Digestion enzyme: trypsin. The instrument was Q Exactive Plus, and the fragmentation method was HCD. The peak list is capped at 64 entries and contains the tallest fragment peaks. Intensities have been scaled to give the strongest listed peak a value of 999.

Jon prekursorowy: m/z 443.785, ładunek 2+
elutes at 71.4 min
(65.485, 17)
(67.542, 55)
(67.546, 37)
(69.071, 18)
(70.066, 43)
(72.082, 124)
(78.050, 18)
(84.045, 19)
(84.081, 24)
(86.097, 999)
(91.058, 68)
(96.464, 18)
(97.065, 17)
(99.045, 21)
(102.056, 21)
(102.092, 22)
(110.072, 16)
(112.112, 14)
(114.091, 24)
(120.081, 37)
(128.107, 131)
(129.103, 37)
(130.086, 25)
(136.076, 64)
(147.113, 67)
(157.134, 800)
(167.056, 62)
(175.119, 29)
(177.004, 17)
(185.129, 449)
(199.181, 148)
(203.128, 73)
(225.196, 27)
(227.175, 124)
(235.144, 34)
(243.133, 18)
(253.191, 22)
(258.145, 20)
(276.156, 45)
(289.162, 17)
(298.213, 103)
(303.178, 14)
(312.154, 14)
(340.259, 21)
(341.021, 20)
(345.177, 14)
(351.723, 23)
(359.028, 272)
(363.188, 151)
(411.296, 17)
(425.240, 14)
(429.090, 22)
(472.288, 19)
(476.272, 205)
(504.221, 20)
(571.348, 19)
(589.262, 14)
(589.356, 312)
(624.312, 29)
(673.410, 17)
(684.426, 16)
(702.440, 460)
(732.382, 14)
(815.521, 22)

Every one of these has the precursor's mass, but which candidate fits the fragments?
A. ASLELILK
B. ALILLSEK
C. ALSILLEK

B, i.e. ALILLSEK. Counting the matched b and y ions gives 2 for A, 11 for B and 6 for C.

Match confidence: secure
Interpreted peaks:
m/z 84.05: imm(E-H2O)
m/z 84.08: imm(K-NH3)
m/z 86.10: imm(L/I)
m/z 102.06: imm(E)
m/z 129.10: y1-H2O+
m/z 130.09: y1-NH3+
m/z 147.11: y1+
m/z 157.13: a2+
m/z 185.13: b2+
m/z 199.18: internal-LI-CO
m/z 227.18: internal-LI
m/z 258.15: y2-H2O+
m/z 276.16: y2+
m/z 298.21: b3+
m/z 340.26: internal-LIL
m/z 345.18: y3-H2O+
m/z 351.72: y6++
m/z 363.19: y3+
m/z 411.30: b4+
m/z 476.27: y4+
m/z 571.35: y5-H2O+
m/z 589.36: y5+
m/z 684.43: y6-H2O+
m/z 702.44: y6+
m/z 815.52: y7+